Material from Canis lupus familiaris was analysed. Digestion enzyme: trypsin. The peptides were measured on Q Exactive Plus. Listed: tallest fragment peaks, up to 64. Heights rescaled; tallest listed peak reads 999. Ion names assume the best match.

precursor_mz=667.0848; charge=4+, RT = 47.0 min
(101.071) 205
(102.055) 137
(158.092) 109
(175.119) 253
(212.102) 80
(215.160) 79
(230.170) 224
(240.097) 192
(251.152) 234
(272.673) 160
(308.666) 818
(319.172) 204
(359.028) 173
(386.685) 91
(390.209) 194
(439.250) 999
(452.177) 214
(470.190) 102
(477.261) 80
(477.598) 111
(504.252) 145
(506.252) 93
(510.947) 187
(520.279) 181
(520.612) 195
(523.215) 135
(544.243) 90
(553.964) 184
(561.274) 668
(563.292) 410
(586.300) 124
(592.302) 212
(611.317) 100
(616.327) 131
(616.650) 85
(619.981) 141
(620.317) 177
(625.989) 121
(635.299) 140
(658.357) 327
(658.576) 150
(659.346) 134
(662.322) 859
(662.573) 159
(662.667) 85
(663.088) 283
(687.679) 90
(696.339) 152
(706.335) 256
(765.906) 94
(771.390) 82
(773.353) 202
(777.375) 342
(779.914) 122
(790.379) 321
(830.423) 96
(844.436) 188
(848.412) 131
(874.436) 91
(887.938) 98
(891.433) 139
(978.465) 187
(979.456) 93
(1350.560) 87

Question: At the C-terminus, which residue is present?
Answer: Arginine [R].

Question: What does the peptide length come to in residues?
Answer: Residues: 21.

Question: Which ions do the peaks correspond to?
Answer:
b8³⁺: 439.250
y7: 662.322
b3²⁺: 308.666
y6: 561.274
b11³⁺: 563.292
y8: 790.379
y1: 175.119
b2²⁺: 251.152
tag ion: 230.170
b12³⁺: 592.302
Q immonium: 101.071
y3: 319.172
y8-NH3: 773.353
b10³⁺ isotope: 520.612
y4: 390.209
b11²⁺: 844.436
y10: 978.465
b10³⁺: 520.279
y5: 504.252
y9: 891.433
E immonium: 102.055
b3: 616.327
b10²⁺: 779.914
b13³⁺: 625.989
b9³⁺ isotope: 477.598
y1-NH3: 158.092
y8-H2O²⁺: 386.685
y6-NH3: 544.243
b9³⁺: 477.261

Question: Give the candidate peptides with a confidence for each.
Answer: [+229.1629]-RDDLGK[+229.1629]GDNEESTQTGNAGSR (prob. 0.99)